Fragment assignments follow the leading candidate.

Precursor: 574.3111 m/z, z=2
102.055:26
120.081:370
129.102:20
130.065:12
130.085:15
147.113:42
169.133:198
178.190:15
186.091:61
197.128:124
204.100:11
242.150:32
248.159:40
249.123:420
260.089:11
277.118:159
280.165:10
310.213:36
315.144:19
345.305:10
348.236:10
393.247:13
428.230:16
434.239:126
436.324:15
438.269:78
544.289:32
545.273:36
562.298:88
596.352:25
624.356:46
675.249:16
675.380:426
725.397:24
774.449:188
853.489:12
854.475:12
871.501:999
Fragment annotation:
102.055 → imm. E
120.081 → imm. F
129.102 → y1-H2O
130.085 → y1-NH3
147.113 → y1
169.133 → PV-CO internal
197.128 → PV internal
242.150 → LQ internal
248.159 → y2
249.123 → a2
277.118 → b2
310.213 → PVL internal
315.144 → QW internal
428.230 → LQW internal
434.239 → y3
438.269 → PVLQ internal
544.289 → y4-H2O
545.273 → y4-NH3
562.298 → y4
675.380 → y5
725.397 → PVLQWT internal
774.449 → y6
853.489 → y7-H2O
854.475 → y7-NH3
871.501 → y7
Peptide: FEPVLQWTK
Assignment confidence: confident, 99%
Formula: C56H82N12O14
Theoretical neutral mass: 1146.6073 Da
Precursor mass error: +0.3 ppm
Intensity explained: 93%
Backbone bonds with an ion: 7 of 8
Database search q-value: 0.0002

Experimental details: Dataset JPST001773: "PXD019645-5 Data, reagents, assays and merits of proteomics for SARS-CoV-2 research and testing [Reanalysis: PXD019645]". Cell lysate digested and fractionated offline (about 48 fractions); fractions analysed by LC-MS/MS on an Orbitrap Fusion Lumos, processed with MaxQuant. Peptides were produced with trypsin as the protease. The mass spectrometer was Orbitrap Fusion Lumos.